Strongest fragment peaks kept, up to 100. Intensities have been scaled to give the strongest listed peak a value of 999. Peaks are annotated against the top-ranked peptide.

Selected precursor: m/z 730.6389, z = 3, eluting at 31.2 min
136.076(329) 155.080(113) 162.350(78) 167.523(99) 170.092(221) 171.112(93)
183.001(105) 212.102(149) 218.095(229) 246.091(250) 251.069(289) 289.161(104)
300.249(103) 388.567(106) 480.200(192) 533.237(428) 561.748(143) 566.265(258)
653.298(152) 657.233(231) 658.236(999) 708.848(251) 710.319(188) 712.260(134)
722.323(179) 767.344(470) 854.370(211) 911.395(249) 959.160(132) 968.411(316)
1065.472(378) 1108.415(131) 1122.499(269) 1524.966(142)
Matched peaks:
y3 +GGR	289.161
y6 +GGY	566.265
y7 +S	653.298
y8 +G	710.319
y9 +G	767.344
y10 +S	854.370
y11 +G	911.395
y12 +G	968.411
y13 +P	1065.472
y13^2+	533.237
y14 +G	1122.499
y14^2+	561.748
b2 +NM	246.091
b12-NH3	1108.415
a2	218.095
internal GP	155.080
internal GGP	212.102
imm(Y)	136.076
Sequence: NMGGPYGGGNYGPGGSGGSGGYGGR (0.90)
Formula: C90H128N30O33S | Calculated mass: 2188.8981 Da | Mass error: -1.5 ppm | Matched intensity: 57% | Species: Homo sapiens | Neutral mass: 2188.895 Da | Order not shown by the fragments: N1-M2, G3-Y11, G20-Y22, G23-R25

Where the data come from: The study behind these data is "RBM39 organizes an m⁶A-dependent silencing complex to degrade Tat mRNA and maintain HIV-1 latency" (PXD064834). Sample source (organism): Homo sapiens. The protein sample was treated with trypsin for digestion. Instrument: Orbitrap Fusion Lumos; fragmentation: HCD.